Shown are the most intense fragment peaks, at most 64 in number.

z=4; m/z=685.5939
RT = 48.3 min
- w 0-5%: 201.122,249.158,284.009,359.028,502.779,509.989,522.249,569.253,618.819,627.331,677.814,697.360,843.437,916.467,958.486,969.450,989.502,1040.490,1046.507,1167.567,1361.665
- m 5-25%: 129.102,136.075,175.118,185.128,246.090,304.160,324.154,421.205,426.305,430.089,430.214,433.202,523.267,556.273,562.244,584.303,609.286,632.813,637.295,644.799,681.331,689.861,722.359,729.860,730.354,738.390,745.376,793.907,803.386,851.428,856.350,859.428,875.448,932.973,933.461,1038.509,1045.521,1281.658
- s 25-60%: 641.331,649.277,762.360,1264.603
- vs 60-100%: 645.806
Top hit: KLALPGHAESYNPPPEYLLSEEER
ID confidence: 99%
Other candidates: none in contention
Modifications: none; Molecular formula: C123H187N31O40; Calculated monoisotopic mass: 2738.3552 Da; Mass error: -3.2 ppm; Explained intensity: 55%; Protein match: Ribosome biogenesis protein BOP1 (BOP1, Q14137); Taxon: Homo sapiens; Precursor neutral mass: 2738.346 Da
Fragment assignments: 641.331 [b12++], 649.277 [y5+], 762.360 [y6+], 1264.603 [y10+], 136.075 [imm. Y], 421.205 [internal-PPPE], 851.428 [b16++], 1281.658 [b12+], 1038.509 [y8+], 875.448 [y7+], 932.973 [b17++], 689.861 [b13++], 304.160 [y2+], 562.244 [y4+], 175.118 [y1+], 738.390 [b14++], 185.128 [internal-LA], 632.813 [y10++], 584.303 [b11++], 433.202 [y3+], 426.305 [b4+], 681.331 [y11++], 324.154 [internal-PPE], 729.860 [y12++], 1167.567 [y9+], 201.122 [internal-LS], 502.779 [b10++], 1361.665 [y11+], 989.502 [b18++]

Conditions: The material is from Homo sapiens. Ions fragmented via HCD.